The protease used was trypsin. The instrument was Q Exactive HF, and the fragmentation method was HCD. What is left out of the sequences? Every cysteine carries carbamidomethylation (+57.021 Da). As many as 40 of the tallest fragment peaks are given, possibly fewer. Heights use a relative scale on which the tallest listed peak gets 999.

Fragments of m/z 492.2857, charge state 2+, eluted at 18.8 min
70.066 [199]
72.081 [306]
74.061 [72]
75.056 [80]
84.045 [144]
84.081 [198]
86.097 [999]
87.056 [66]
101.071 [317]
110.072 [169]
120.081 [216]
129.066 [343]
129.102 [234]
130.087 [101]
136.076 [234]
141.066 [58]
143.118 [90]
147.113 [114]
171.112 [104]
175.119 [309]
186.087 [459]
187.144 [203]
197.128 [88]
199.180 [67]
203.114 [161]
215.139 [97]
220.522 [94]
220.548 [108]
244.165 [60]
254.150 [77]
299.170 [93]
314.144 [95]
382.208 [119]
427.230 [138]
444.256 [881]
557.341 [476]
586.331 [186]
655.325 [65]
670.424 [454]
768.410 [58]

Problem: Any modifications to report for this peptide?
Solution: None.

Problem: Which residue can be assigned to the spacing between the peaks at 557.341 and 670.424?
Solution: The spacing of 113.083 matches leucine or isoleucine (L/I), whose residue mass is 113.084.

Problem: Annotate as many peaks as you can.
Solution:
ion	m/z
y(1) +R	175.119
y(4) +PTA	444.256
y(5) +I	557.341
y(6) +I	670.424
b(2) +GA	129.066
b(3) +G	186.087
b(4) +Q	314.144
b(5) +I	427.230
a(2)	101.071
internal GQI	299.170
imm P	70.066
imm T	74.061
imm Q-NH3	84.045
imm L/I	86.097

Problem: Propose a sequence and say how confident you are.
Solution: GAGQIIPTAR (almost certain, 99%)

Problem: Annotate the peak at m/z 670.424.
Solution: The ion y(6) accounts for m/z 670.424: the last 6 residues (IIPTAR), charge 1+.